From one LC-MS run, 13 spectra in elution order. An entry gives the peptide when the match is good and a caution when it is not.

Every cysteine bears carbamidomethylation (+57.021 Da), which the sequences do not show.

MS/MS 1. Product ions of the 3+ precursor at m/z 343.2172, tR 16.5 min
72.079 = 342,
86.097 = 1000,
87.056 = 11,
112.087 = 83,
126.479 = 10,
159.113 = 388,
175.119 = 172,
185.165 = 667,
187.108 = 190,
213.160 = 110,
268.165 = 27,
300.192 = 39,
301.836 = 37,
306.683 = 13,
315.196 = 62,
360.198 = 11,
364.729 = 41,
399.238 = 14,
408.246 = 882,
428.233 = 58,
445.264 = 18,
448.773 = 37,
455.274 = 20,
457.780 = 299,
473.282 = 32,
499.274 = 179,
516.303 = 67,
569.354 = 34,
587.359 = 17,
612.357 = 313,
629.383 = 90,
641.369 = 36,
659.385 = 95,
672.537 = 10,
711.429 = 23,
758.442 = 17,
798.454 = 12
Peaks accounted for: 72.079 (imm(V)); 86.097 (imm(L/I)); 87.056 (imm(N)); 112.087 (imm(R-NH3)); 159.113 (internal VS-CO); 175.119 (y1+); 185.165 (a2+); 187.108 (internal VS); 213.160 (b2+); 300.192 (b3+); 306.683 (y5-NH3++); 315.196 (y5++); 364.729 (y6++); 399.238 (y7-H2O++); 408.246 (y7++); 428.233 (y3-NH3+); 445.264 (y3+); 448.773 (y8-H2O++); 455.274 (internal LANR); 457.780 (y8++); 499.274 (y4-NH3+); 516.303 (y4+); 612.357 (y5-NH3+); 629.383 (y5+); 711.429 (y6-NH3+); 798.454 (y7-NH3+)
Matches:
1) LVSVLANRR [99%]
Modified residues: none; Elemental formula: C44H82N16O12; Calculated mass: 1026.6298 Da; Intensity explained: 94%; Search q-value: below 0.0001; Protein match: Trehalose-6-phosphate phosphatase (SMACR_07606, A0A8S9A197)

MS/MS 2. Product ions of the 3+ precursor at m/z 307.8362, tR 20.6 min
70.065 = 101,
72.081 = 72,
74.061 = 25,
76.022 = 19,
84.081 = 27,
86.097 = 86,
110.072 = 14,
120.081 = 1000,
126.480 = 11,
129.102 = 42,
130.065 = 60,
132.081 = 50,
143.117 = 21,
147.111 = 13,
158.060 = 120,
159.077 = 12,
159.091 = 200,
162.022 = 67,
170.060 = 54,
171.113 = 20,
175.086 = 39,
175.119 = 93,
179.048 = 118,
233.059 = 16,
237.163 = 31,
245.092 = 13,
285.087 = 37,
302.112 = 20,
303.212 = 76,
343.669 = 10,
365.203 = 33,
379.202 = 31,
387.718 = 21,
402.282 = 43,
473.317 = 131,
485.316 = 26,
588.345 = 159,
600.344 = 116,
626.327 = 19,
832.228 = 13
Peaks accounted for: 72.081 (imm(V)); 84.081 (imm(K-NH3)); 120.081 (imm(F)); 143.117 (internal AV-CO); 159.091 (imm(W)); 171.113 (internal AV); 175.119 (y1+); 237.163 (y4++); 302.112 (internal WD); 303.212 (y2+); 379.202 (y6-NH3++); 387.718 (y6++); 402.282 (y3+); 473.317 (y4+); 588.345 (y5+)
Matches:
1) FWDAVKR [99%]
Modified residues: none; Elemental formula: C44H64N12O10; Calculated mass: 920.4868 Da; Intensity explained: 64%; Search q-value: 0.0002; Protein match: TOG domain-containing protein (SMACR_00859, A0A8S9A486)

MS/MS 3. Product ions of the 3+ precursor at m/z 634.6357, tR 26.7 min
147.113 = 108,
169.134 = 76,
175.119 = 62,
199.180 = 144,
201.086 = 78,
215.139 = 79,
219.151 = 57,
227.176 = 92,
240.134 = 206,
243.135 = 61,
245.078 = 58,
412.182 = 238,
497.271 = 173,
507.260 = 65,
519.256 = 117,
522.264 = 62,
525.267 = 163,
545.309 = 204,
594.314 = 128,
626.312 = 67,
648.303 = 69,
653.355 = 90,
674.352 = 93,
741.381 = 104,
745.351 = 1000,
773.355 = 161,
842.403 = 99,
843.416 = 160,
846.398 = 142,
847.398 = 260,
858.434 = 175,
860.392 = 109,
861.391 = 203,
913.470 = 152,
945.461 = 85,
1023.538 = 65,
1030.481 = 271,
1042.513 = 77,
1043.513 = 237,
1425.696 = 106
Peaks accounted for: 175.119 (y1+); 545.309 (y5+); 674.352 (y6+); 773.355 (b7+); 846.398 (y8+); 860.392 (b8+); 945.461 (y9+); 1042.513 (y10+)
Matches:
1) RPGYSPDSPVGDEPSVSR [90%]
Modified residues: none; Elemental formula: C80H124N24O30; Calculated mass: 1900.8915 Da; Intensity explained: 16%; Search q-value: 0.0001; Protein match: J domain-containing protein (SMACR_07202, A0A8S8ZEC4)

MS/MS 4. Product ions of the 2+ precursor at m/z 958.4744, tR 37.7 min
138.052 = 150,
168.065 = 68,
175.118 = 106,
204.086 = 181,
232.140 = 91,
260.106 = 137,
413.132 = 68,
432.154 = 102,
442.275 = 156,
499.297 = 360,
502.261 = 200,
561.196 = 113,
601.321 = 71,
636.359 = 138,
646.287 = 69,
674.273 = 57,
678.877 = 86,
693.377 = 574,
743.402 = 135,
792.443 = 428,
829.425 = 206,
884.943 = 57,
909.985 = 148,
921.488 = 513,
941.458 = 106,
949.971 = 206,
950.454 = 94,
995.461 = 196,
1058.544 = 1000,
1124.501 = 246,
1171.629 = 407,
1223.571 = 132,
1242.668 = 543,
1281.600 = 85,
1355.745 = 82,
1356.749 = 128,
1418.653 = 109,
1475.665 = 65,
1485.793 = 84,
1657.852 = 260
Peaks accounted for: 175.118 (y1+); 232.140 (y2+); 260.106 (b2+); 432.154 (b4+); 442.275 (y4+); 499.297 (y5+); 561.196 (b5+); 636.359 (y6+); 646.287 (a6+); 674.273 (b6+); 693.377 (y7+); 792.443 (y8+); 921.488 (y9+); 995.461 (b9+); 1058.544 (y10+); 1124.501 (b10+); 1171.629 (y11+); 1223.571 (b11+); 1242.668 (y12+); 1355.745 (y13+); 1356.749 (y13+ isotope)
Matches:
1) MQGDEIALHEVGHGPLGR [99%]
Modified residues: none; Elemental formula: C81H130N26O26S; Calculated mass: 1914.9370 Da; Intensity explained: 70%; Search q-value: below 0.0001; Protein match: Alkaline phosphatase (SMACR_01952, A0A8S8ZLL2)

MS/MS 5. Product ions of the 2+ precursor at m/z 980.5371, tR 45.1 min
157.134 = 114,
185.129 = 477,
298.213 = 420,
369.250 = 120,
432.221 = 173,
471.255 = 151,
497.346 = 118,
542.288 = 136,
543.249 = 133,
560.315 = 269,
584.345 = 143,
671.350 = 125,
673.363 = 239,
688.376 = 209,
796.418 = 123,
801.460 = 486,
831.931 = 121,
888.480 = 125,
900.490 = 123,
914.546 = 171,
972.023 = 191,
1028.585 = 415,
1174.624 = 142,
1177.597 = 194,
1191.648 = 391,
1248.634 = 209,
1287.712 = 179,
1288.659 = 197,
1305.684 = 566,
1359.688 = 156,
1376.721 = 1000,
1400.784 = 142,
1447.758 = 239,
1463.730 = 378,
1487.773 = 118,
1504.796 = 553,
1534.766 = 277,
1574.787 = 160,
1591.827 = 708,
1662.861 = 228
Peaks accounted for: none
Matches: unidentified

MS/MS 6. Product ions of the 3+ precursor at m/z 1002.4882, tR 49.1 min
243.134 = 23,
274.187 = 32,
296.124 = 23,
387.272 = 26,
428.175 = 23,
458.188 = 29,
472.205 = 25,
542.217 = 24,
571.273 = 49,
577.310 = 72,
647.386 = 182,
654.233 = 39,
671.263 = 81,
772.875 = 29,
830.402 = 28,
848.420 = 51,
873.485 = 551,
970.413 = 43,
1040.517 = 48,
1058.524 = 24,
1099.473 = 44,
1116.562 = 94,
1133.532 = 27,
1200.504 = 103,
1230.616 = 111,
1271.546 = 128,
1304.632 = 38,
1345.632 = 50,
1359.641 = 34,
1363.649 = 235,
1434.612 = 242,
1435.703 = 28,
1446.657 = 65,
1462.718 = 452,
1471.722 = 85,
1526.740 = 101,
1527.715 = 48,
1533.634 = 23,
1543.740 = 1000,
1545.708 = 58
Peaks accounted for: 274.187 (y2+); 387.272 (y3+); 428.175 (internal PSEN); 542.217 (internal PSENN); 577.310 (b6+); 647.386 (y5+); 671.263 (internal PSENNE); 848.420 (b9+); 873.485 (y7+); 1116.562 (y9+); 1230.616 (y10+); 1345.632 (b14-H2O+); 1359.641 (y11+); 1363.649 (b14+); 1462.718 (b15+); 1543.740 (y13+)
Matches:
1) SAPALHPSSPSTTEVPSENNEPEPYLVR [90%]
Modified residues: none; Elemental formula: C130H201N35O47; Calculated mass: 3004.4414 Da; Intensity explained: 69%; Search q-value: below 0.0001; Protein match: DUF202 domain-containing protein (SMACR_00350, A0A8S8ZDP2)

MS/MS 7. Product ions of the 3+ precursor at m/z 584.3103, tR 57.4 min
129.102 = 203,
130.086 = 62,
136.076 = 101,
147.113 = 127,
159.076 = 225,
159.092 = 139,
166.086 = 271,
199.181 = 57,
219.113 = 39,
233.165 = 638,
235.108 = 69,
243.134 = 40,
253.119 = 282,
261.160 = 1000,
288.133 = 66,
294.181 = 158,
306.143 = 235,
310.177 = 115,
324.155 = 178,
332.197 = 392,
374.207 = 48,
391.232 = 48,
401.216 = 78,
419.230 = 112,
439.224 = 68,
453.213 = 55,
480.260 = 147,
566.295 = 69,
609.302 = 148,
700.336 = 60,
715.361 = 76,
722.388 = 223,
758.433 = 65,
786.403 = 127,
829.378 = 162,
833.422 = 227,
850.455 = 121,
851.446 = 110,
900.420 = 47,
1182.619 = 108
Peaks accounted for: 129.102 (y1-H2O+); 130.086 (y1-NH3+); 136.076 (imm(Y)); 147.113 (y1+); 159.092 (imm(W)); 310.177 (y2+); 715.361 (y5+); 786.403 (y6+); 1182.619 (y9+)
Matches:
1) NPGTAKPWLAYIEYK [90%]
Modified residues: none; Elemental formula: C84H123N19O22; Calculated mass: 1749.9090 Da; Intensity explained: 16%; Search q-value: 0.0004; Protein match: Pre-mRNA-splicing factor SYF1 (SMACR_03797, A0A8S9A7B1)
Further peaks fit a co-eluting peptide: LSHTFNEAQIEWFK (3+, m/z 583.96): 294.181 (y2+); 480.260 (y3+); 609.302 (y4+); 722.388 (y5+); 829.378 (b7+); 900.420 (b8+)

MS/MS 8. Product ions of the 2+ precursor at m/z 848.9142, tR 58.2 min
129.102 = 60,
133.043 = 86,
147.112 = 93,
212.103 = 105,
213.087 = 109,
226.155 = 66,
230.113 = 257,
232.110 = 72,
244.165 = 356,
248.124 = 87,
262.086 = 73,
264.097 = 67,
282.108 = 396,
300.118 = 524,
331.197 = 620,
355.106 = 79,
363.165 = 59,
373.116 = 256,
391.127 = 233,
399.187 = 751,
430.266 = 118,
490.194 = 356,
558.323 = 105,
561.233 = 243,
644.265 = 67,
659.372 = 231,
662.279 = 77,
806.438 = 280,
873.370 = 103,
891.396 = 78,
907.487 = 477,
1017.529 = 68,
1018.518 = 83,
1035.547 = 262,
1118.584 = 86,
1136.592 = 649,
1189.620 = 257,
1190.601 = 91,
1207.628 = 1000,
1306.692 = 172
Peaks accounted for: 129.102 (y1-H2O+); 133.043 (imm(C(cam))); 147.112 (y1+); 212.103 (internal TQ-H2O); 213.087 (b2-H2O+); 226.155 (y2-H2O+); 230.113 (internal TQ); 244.165 (y2+); 262.086 (internal TC); 331.197 (y3+); 373.116 (b3-H2O+); 391.127 (b3+); 430.266 (y4+); 490.194 (b4+); 558.323 (y5+); 561.233 (b5+); 644.265 (b6-H2O+); 659.372 (y6+); 662.279 (b6+); 806.438 (y7+); 873.370 (b8-H2O+); 907.487 (y8+); 1017.529 (y9-H2O+); 1018.518 (y9-NH3+); 1035.547 (y9+); 1118.584 (y10-H2O+); 1136.592 (y10+); 1189.620 (y11-H2O+); 1190.601 (y11-NH3+); 1207.628 (y11+); 1306.692 (y12+)
Matches:
1) [+42.0106]-STCVATQTFTQVSPK [99%]
Modified residues: acetylation on the N-terminus; Elemental formula: C72H117N19O26S; Calculated mass: 1695.8138 Da; Intensity explained: 77%; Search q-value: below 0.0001; Protein match: Uncharacterized protein (SMACR_03486, A0A8S8ZQB6)

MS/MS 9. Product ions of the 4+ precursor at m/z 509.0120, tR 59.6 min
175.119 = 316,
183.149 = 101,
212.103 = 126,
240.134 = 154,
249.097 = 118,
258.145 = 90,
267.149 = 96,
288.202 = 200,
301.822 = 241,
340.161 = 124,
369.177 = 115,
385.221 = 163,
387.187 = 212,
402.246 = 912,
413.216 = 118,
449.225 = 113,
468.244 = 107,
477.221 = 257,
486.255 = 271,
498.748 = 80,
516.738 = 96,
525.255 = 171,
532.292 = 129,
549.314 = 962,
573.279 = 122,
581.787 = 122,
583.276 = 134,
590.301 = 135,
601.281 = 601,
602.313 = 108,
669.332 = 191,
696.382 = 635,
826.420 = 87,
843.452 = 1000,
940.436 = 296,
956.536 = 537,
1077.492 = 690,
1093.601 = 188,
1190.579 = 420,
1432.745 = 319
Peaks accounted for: 175.119 (y1+); 212.103 (internal PN); 240.134 (b2-H2O+); 258.145 (b2+); 288.202 (y2+); 340.161 (internal PNQ); 369.177 (b3-H2O+); 385.221 (y3-NH3+); 387.187 (b3+); 402.246 (y3+); 468.244 (b4-H2O+); 477.221 (internal PNQH); 486.255 (b4+); 532.292 (y4-NH3+); 549.314 (y4+); 583.276 (b5-H2O+); 590.301 (internal PNQHI); 601.281 (b5+); 669.332 (b11++); 696.382 (y5+); 826.420 (y6-NH3+); 843.452 (y6+); 940.436 (b8+); 956.536 (y7+); 1077.492 (b9+); 1093.601 (y8+); 1190.579 (b10+); 1432.745 (y11+)
Matches:
1) KEEVDPNQHIFFFNLR [99%]
Modified residues: none; Elemental formula: C94H137N25O26; Calculated mass: 2032.0167 Da; Intensity explained: 86%; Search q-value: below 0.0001; Protein match: Phospholipase (SMACR_01204, A0A8S8ZX26)

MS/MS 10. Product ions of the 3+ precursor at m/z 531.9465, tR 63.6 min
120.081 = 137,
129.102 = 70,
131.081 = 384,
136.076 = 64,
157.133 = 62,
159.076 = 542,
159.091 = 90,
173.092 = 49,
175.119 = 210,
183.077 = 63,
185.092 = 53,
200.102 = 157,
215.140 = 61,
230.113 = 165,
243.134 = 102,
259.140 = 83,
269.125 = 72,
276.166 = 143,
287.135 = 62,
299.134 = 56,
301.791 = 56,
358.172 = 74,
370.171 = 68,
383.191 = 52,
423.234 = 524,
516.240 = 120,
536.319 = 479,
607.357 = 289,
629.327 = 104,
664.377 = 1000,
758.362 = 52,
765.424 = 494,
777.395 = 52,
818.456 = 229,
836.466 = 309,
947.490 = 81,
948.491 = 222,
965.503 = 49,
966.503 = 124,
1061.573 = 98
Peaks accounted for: 120.081 (imm(F)); 131.081 (a2+); 159.076 (b2+); 173.092 (internal AT); 175.119 (y1+); 200.102 (internal AQ); 215.140 (internal LE-CO); 230.113 (b3+); 243.134 (internal LE); 259.140 (y2-NH3+); 269.125 (internal AQS-H2O); 276.166 (y2+); 287.135 (internal AQS); 358.172 (b4+); 423.234 (y3+); 516.240 (b6+); 536.319 (y4+); 607.357 (y5+); 629.327 (b7+); 664.377 (y6+); 758.362 (b8+); 765.424 (y7+); 818.456 (y8-H2O+); 836.466 (y8+); 947.490 (y9-H2O+); 965.503 (y9+)
Matches:
1) SAAQSALEATGALFTR [99%]
Modified residues: none; Elemental formula: C68H112N20O24; Calculated mass: 1592.8158 Da; Intensity explained: 84%; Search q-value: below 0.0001; Protein match: Polyketide synthase protein (SMACR_07685, A0A8S8ZY07)

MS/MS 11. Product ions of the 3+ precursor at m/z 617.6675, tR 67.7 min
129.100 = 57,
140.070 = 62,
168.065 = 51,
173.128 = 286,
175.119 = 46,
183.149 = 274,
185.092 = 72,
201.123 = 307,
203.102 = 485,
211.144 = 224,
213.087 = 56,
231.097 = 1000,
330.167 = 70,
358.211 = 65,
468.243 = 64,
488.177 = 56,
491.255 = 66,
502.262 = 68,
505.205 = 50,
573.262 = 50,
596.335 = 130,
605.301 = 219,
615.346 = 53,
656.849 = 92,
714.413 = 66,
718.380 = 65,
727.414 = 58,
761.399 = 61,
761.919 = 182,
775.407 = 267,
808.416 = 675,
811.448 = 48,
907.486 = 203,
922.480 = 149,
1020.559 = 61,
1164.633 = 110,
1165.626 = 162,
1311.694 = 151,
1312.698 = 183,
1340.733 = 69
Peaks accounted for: 129.100 (y1-H2O+); 173.128 (internal SI-CO); 183.149 (internal PL-CO); 201.123 (internal SI); 203.102 (a2+); 211.144 (internal PL); 213.087 (b2-H2O+); 231.097 (b2+); 330.167 (b3+); 358.211 (internal PLF); 468.243 (y4+); 502.262 (internal PLFGS); 596.335 (y5+); 615.346 (internal PLFGSI); 808.416 (y7+); 907.486 (y8+); 1020.559 (y9+); 1164.633 (y11+); 1311.694 (y12+); 1312.698 (y12+ isotope)
Matches:
1) TEVPLFGSIVPDKSSFK [99%]
Modified residues: none; Elemental formula: C86H135N19O26; Calculated mass: 1849.9826 Da; Intensity explained: 71%; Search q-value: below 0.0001; Protein match: Diploid state maintenance protein chpA (SMACR_02818, A0A8S8ZYZ9)

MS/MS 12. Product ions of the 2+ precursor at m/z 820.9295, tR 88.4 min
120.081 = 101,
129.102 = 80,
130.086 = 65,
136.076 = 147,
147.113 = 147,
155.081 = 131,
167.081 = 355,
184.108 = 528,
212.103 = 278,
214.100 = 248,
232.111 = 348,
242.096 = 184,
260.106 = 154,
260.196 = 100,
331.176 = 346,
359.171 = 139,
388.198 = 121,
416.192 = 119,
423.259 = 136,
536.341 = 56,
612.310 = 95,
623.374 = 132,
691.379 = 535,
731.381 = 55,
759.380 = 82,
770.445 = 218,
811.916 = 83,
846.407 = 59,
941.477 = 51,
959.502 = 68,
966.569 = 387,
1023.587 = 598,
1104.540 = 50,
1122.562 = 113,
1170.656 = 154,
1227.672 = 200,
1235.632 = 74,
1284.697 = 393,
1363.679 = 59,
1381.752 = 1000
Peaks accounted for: 120.081 (imm(F)); 129.102 (y1-H2O+); 130.086 (y1-NH3+); 136.076 (imm(Y)); 147.113 (y1+); 155.081 (internal PG); 212.103 (internal PGG); 232.111 (a2+); 242.096 (b2-H2O+); 260.106 (b2+); 260.196 (y2+); 359.171 (internal PGGF); 416.192 (internal PGGFG); 423.259 (y3+); 536.341 (y4+); 623.374 (y5+); 691.379 (y13++); 770.445 (y6+); 811.916 (p-H2O++); 966.569 (y8+); 1023.587 (y9+); 1170.656 (y10+); 1227.672 (y11+); 1284.697 (y12+); 1381.752 (y13+)
Matches:
1) QMPGGFGPVFSLYLK [99%]
Modified residues: none; Elemental formula: C79H117N17O19S; Calculated mass: 1639.8432 Da; Intensity explained: 72%; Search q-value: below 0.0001; Protein match: Uncharacterized protein (SMACR_00458, A0A8S8ZR84)

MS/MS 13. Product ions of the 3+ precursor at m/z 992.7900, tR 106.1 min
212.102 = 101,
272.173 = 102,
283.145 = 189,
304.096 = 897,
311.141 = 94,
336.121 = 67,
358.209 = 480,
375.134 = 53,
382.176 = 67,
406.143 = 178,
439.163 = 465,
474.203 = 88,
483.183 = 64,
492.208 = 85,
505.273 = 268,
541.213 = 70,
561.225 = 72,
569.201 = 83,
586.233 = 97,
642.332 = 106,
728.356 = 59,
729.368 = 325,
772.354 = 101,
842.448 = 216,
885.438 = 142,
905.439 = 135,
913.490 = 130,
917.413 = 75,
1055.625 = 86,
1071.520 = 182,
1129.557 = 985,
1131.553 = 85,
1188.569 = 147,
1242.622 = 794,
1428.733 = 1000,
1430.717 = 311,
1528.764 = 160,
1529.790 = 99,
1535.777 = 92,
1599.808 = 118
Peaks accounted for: 212.102 (internal PN); 283.145 (internal YF-CO); 304.096 (b3+); 311.141 (internal YF); 336.121 (internal GDY); 358.209 (y3+); 382.176 (internal YFA); 483.183 (internal GDYF); 505.273 (y4+); 642.332 (y5+); 729.368 (y6+); 842.448 (y7+); 913.490 (y8+); 1129.557 (y10+); 1428.733 (y12+)
Matches:
1) MGDYFASDAGTFDAVWISEALSHFPNK [90%]
Modified residues: none; Elemental formula: C136H190N32O42S; Calculated mass: 2975.3436 Da; Intensity explained: 56%; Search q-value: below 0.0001; Protein match: Methyltransferase type 11 domain-containing protein (SMACR_04457, A0A8S9A1M8)

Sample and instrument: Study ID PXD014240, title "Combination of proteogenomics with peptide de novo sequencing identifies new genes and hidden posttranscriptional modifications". Species sampled: Sordaria macrospora. The sample: strain: R19027 (wild type); genotype: wild type; genome: PRJNA391581; material: mycelium; time: 7 days; medium: BMM liquid medium; method: trypsin digestion, pH 8. Digestion enzyme: trypsin.